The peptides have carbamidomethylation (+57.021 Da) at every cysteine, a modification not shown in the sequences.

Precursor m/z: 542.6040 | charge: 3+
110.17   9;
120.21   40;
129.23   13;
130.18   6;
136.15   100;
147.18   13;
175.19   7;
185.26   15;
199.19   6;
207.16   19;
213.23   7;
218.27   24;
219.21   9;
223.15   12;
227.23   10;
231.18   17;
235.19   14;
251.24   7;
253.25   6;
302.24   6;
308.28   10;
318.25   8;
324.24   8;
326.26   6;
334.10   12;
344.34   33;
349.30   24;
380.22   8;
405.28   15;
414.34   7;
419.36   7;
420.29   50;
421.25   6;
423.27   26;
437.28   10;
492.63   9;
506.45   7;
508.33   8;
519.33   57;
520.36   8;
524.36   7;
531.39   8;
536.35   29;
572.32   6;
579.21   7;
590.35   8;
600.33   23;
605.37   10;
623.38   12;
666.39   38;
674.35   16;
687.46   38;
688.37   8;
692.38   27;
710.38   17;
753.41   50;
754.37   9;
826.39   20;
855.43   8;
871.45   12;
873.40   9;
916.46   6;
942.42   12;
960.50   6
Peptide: VAHDISSYSFVAMAK, probability 99%
Modifications: none
Neutral mass: 1624.790 Da
Residues the ladder does not order: V1-H3
Peak assignments:
y1 147.18
y2 218.27
y3 349.30
y3++ 175.19
y4 420.29
y5 519.33
y6 666.39
y7 753.41
y8 916.46
b3 308.28
b4 423.27
b5 536.35
b6 623.38
b7 710.38
b8 873.40
b8++ 437.28
b9 960.50
y1-H2O 129.23
b4-H2O 405.28
b6-H2O 605.37
b7-H2O 692.38
b8-H2O 855.43
a5 508.33
imm(H) 110.17
imm(F) 120.21
imm(Y) 136.15
y4 isotope 421.25
y5 isotope 520.36
y7 isotope 754.37

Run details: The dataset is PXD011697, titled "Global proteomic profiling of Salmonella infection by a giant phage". The sample originates from Salmonella phage SPN3US. Experimental condition: material: cells; medium: M9CA medium with glucose. The digesting enzyme was trypsin. Spectrometer: Orbitrap Fusion Lumos. The fragment scans are low resolution (about ±0.5 m/z).